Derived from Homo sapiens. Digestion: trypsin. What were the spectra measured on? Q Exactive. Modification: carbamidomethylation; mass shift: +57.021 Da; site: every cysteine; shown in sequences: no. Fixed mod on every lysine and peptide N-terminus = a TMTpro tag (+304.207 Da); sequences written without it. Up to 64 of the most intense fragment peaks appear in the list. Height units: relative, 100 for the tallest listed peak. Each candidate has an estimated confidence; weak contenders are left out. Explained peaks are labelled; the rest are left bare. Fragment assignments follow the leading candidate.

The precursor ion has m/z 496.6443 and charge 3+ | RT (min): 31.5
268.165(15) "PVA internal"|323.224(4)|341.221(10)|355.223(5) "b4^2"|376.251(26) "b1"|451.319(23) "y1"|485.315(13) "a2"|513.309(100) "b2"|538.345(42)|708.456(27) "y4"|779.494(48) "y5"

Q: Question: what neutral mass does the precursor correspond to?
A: 1486.911 Da = 3 × (m/z − 1.00728).

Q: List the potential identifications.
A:
- AHPVAVASK (confidence 99%)

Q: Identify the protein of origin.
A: Methyl-CpG-binding domain protein 1 (MBD1, Q9UIS9), residues 76 to 84.